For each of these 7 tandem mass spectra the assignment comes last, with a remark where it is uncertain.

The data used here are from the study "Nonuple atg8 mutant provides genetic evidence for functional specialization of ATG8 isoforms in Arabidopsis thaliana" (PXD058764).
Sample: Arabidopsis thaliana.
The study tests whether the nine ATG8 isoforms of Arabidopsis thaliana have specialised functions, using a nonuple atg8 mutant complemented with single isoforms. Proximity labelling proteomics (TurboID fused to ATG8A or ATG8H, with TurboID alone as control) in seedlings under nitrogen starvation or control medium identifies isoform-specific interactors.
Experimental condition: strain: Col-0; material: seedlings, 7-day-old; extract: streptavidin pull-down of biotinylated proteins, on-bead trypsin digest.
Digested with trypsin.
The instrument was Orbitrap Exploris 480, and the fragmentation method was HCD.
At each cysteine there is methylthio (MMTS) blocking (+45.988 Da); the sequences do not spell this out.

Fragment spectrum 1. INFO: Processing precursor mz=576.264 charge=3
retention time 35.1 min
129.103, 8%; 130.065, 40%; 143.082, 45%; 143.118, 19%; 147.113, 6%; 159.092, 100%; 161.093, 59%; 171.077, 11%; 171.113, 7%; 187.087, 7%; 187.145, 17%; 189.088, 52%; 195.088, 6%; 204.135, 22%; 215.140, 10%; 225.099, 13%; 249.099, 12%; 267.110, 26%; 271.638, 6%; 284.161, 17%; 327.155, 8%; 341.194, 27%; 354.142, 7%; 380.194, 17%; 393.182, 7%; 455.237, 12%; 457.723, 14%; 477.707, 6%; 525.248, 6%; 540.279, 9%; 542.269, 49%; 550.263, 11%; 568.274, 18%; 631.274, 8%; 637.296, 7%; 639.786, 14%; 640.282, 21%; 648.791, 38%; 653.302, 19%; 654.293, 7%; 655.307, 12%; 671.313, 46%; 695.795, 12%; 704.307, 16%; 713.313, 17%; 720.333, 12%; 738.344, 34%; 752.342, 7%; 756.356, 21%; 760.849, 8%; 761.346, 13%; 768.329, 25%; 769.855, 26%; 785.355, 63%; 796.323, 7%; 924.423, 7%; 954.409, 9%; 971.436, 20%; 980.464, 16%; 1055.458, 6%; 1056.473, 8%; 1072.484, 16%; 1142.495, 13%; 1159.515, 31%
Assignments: 147.113 -> y1 +K | 204.135 -> y2 +G | 341.194 -> y3 +H | 455.237 -> y4 +N | 542.269 -> y5 +S | 271.638 -> y5++ | 671.313 -> y6 +E | 785.355 -> y7 +N | 393.182 -> y7++ | 971.436 -> y8 +W | 1072.484 -> y9 +T | 1159.515 -> y10 +S | 648.791 -> y11++ +H | 713.313 -> y12++ +E | 769.855 -> y13++ +I | 189.088 -> b2 +ST | 568.274 -> b5 +IEH | 655.307 -> b6 +S | 756.356 -> b7 +T | 1056.473 -> b9 +WN | 129.103 -> y1-H2O | 525.248 -> y5-NH3 | 653.302 -> y6-H2O | 654.293 -> y6-NH3 | 327.155 -> y6-H2O++ | 768.329 -> y7-NH3 | 954.409 -> y8-NH3 | 477.707 -> y8-NH3++ | 1055.458 -> y9-NH3 | 1142.495 -> y10-NH3 | 639.786 -> y11-H2O++ | 640.282 -> y11-NH3++ | 704.307 -> y12-H2O++ | 760.849 -> y13-H2O++ | 761.346 -> y13-NH3++ | 171.077 -> b2-H2O | 284.161 -> b3-H2O | 550.263 -> b5-H2O | 637.296 -> b6-H2O | 738.344 -> b7-H2O | 924.423 -> b8-H2O | 161.093 -> a2 | 540.279 -> a5 | 187.145 -> internal TI-CO | 195.088 -> internal HG | 215.140 -> internal TI | 225.099 -> internal HS | 249.099 -> internal EH-H2O | 267.110 -> internal EH | 354.142 -> internal EHS | 380.194 -> internal IEH | 159.092 -> immonium W
ID: STIEHSTWNESNHGK
Est. probability: 99%

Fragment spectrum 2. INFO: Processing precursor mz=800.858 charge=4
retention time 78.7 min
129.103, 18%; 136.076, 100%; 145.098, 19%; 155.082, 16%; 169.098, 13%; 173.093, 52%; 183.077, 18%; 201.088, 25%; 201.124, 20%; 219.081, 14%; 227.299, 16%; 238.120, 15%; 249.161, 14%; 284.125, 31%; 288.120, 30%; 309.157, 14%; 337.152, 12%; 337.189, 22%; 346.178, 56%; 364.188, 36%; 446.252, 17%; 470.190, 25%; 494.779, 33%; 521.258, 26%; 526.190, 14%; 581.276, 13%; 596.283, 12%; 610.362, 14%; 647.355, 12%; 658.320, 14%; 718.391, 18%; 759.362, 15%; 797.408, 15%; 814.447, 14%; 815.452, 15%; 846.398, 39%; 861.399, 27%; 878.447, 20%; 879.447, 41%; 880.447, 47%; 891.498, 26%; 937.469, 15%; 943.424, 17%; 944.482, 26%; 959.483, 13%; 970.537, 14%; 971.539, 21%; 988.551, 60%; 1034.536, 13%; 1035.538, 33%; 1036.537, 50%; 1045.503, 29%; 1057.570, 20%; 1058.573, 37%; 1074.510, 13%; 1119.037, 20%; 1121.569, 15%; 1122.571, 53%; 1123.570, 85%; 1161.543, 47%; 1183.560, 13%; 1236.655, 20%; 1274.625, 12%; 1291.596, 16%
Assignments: 521.258 -> y5 | 658.320 -> y6 +H | 759.362 -> y7 +T | 846.398 -> y8 +S | 959.483 -> y9 +I | 1074.510 -> y10 +D | 1161.543 -> y11 +S | 581.276 -> y11++ | 1274.625 -> y12 +I | 937.469 -> y18++ | 1045.503 -> y20++ +SE | 1119.037 -> y21++ +F | 1183.560 -> y22++ +E | 1291.596 -> y24++ +SE | 861.399 -> y24+++ | 943.424 -> y26+++ +DM | 201.088 -> b2 +EA | 129.103 -> y1-H2O | 183.077 -> b2-H2O | 284.125 -> b3-H2O | 470.190 -> b5-H2O | 173.093 -> a2 | 288.120 -> internal TAD
ID: EATADMSEEFSEGEKGDIISDISTHGESTK
Est. probability: 99%

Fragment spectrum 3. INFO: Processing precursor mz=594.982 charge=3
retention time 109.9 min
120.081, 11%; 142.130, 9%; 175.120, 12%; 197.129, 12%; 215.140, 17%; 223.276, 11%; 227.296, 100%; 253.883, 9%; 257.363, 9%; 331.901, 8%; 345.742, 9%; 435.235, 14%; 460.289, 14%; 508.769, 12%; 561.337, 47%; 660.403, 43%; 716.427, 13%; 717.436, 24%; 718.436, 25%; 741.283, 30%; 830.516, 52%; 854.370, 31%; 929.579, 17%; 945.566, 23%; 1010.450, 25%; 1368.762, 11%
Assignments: 175.120 -> y1 +R | 460.289 -> y4 +TLA | 561.337 -> y5 +T | 660.403 -> y6 +V | 830.516 -> y8 +GL | 929.579 -> y9 +V | 741.283 -> b7 | 854.370 -> b8 +L | 1010.450 -> b10 +VG | 197.129 -> internal TL-H2O | 215.140 -> internal TL
ID: N(deam)HNSTDALVGLVTTLAR
Est. probability: 65%
Alternatives: NHN(deam)STDALVGLVTTLAR 30%
The fragments leave the site open.

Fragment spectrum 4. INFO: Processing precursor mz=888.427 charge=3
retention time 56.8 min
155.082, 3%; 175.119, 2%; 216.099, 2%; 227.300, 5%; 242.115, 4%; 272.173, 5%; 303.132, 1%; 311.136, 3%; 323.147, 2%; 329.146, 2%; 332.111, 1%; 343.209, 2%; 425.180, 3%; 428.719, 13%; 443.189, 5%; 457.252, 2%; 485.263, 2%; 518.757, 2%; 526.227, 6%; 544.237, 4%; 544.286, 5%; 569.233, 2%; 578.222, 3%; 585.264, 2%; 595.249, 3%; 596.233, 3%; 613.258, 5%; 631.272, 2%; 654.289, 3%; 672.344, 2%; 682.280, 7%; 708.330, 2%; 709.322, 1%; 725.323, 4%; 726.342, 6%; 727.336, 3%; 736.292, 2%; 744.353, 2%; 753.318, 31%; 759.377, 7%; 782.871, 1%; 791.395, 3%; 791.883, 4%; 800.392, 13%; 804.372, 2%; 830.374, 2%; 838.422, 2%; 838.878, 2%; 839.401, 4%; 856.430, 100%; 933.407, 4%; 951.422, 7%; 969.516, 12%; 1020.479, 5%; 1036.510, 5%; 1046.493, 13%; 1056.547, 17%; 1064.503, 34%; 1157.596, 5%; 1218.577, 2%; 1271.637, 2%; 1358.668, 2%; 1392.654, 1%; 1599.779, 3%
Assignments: 175.119 -> y1 +R | 272.173 -> y2 +P | 343.209 -> y3 +A | 457.252 -> y4 +N | 544.286 -> y5 +S | 672.344 -> y6 +Q | 759.377 -> y7 +S | 856.430 -> y8 +P | 428.719 -> y8++ | 969.516 -> y9 +L | 485.263 -> y9++ | 1056.547 -> y10 +S | 1157.596 -> y11 +T | 1271.637 -> y12 +N | 1358.668 -> y13 +S | 1599.779 -> y16 +PGS | 800.392 -> y16++ | 332.111 -> b3 +SDE | 682.280 -> b6 +VNH | 753.318 -> b7 +A | 951.422 -> b9 +PT | 1064.503 -> b10 +I | 1218.577 -> b12 +PG | 1392.654 -> b14 +SS | 804.372 -> b16++ +NT | 838.422 -> y8-H2O | 839.401 -> y8-NH3 | 791.883 -> y16-NH3++ | 736.292 -> b7-NH3 | 933.407 -> b9-H2O | 1046.493 -> b10-H2O | 838.878 -> b17-H2O++ | 654.289 -> a6 | 725.323 -> a7 | 1036.510 -> a10 | 155.082 -> internal PG | 216.099 -> internal NT | 242.115 -> internal PGS | 303.132 -> internal SNT | 323.147 -> internal NHA | 329.146 -> internal PGSS | 443.189 -> internal PGSSN | 544.237 -> internal PGSSNT | 585.264 -> internal PSQSNA
ID: SDEVNHAPTIPGSSNTSLPSQSNAPR
Est. probability: 99%

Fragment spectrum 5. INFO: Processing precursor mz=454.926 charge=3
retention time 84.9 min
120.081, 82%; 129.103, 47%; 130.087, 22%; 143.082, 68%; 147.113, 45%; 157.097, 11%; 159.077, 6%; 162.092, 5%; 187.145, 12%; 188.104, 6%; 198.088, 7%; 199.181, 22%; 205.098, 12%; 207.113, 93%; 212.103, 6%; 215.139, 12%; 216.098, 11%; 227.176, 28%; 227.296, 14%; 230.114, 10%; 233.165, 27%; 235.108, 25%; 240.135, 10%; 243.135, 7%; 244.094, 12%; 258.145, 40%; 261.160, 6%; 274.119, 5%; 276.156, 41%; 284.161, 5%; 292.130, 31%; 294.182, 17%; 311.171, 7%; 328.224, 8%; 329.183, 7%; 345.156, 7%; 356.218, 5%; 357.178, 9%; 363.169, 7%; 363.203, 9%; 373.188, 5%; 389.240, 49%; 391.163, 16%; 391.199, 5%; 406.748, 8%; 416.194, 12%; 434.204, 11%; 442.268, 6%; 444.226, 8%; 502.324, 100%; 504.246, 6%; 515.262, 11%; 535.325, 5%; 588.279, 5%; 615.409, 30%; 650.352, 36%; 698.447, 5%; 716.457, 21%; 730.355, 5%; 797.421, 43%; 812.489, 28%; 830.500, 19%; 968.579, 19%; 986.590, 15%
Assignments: 147.113 -> y1 +K | 276.156 -> y2 +E | 389.240 -> y3 +L | 502.324 -> y4 +L | 615.409 -> y5 +I | 716.457 -> y6 +T | 830.500 -> y7 +N | 986.590 -> y9 +GV | 143.082 -> b2 +AA | 230.114 -> b3 +S | 434.204 -> b5 +FG | 129.103 -> y1-H2O | 130.087 -> y1-NH3 | 258.145 -> y2-H2O | 698.447 -> y6-H2O | 812.489 -> y7-H2O | 406.748 -> y7-H2O++ | 968.579 -> y9-H2O | 212.103 -> b3-H2O | 416.194 -> b5-H2O | 515.262 -> b6-H2O | 730.355 -> b8-H2O | 157.097 -> internal GV | 159.077 -> internal AS | 187.145 -> internal TI-CO | 188.104 -> internal NT-CO | 198.088 -> internal NT-H2O | 199.181 -> internal IL-CO | 205.098 -> internal FG | 207.113 -> internal SF-CO | 215.139 -> internal TI | 216.098 -> internal NT | 227.176 -> internal IL | 235.108 -> internal SF | 243.135 -> internal LE | 274.119 -> internal SFG-H2O | 292.130 -> internal SFG | 311.171 -> internal NTI-H2O | 328.224 -> internal TIL | 329.183 -> internal NTI | 356.218 -> internal LLE | 363.169 -> internal ASFG | 391.199 -> internal SFGV | 442.268 -> internal NTIL | 120.081 -> immonium F
ID: AASFGVNTILLEK
Est. probability: 99%

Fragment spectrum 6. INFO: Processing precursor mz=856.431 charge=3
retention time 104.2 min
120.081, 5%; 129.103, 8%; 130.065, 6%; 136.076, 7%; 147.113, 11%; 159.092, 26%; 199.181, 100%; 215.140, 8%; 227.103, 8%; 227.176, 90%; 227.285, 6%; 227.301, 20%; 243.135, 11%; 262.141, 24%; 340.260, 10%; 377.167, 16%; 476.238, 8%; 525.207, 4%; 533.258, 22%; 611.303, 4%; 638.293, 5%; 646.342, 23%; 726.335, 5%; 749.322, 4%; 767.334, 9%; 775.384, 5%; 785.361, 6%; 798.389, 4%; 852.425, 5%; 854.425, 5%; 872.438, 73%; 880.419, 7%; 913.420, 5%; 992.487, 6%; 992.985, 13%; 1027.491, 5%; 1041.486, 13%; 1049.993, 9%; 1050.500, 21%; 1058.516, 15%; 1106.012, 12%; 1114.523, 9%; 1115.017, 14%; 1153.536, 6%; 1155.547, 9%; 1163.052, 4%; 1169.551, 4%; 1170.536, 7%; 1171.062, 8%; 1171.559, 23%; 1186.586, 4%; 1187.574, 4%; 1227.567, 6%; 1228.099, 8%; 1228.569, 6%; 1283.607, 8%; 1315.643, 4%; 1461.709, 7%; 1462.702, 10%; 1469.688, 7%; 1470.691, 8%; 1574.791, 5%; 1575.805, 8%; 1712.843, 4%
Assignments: 147.113 -> y1 +K | 262.141 -> y2 +D | 377.167 -> y3 +D | 476.238 -> y4 +V | 533.258 -> y5 +G | 646.342 -> y6 +L | 775.384 -> y7 +E | 872.438 -> y8 +P | 1058.516 -> y9 +W | 1186.586 -> y10 +Q | 1461.709 -> y12 +FQ | 1574.791 -> y13 +L | 992.487 -> y17++ | 1049.993 -> y18++ +N(deam) | 1114.523 -> y19++ +E | 1171.062 -> y20++ +L | 227.176 -> b2 +IL | 340.260 -> b3 +L | 129.103 -> y1-H2O | 854.425 -> y8-H2O | 1041.486 -> y9-NH3 | 1169.551 -> y10-NH3 | 1106.012 -> y19-NH3++ | 199.181 -> a2 | 215.140 -> internal LE-CO | 227.103 -> internal PE | 243.135 -> internal LE | 611.303 -> internal PELGVD | 120.081 -> immonium F | 159.092 -> immonium W | 992.985 -> y17++ isotope | 1050.500 -> y18++ isotope | 1115.017 -> y19++ isotope | 1462.702 -> y12 isotope | 1575.805 -> y13 isotope
ID: ILLEN(deam)GQSHLFQQWPELGVDDK
Est. probability: 85%
Alternatives: ILLENGQ(deam)SHLFQQWPELGVDDK 10%
The fragments leave the site open.

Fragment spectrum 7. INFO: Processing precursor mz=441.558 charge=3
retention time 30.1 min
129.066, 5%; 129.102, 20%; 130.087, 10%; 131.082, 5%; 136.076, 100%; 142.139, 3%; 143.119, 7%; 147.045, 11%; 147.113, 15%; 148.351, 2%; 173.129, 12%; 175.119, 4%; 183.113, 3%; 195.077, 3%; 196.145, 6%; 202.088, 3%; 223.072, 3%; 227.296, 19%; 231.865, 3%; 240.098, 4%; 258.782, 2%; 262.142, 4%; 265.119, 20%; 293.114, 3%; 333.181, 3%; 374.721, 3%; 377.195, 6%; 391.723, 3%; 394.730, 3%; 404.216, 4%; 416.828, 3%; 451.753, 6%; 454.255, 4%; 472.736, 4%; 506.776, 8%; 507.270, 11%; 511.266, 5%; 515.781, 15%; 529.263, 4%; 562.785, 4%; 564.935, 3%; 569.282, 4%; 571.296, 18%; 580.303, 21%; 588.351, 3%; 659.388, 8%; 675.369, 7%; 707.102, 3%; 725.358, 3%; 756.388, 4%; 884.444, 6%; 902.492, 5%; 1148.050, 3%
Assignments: 147.113 -> y1 +K | 262.142 -> y2 +D | 333.181 -> y3 +A | 404.216 -> y4 +A | 675.369 -> y6 +KE(me) | 394.730 -> y7++ +L | 902.492 -> y8 +N | 451.753 -> y8++ | 515.781 -> y9++ +Q | 580.303 -> y10++ +E | 293.114 -> b2 +YE | 129.102 -> y1-H2O | 130.087 -> y1-NH3 | 529.263 -> y5-H2O | 506.776 -> y9-H2O++ | 507.270 -> y9-NH3++ | 571.296 -> y10-H2O++ | 265.119 -> a2 | 136.076 -> immonium Y
ID: YEQNLKE(me)AADK
Est. probability: 75%
Alternatives: YEQNLK(me)EAADK 10%
The fragments leave the site open.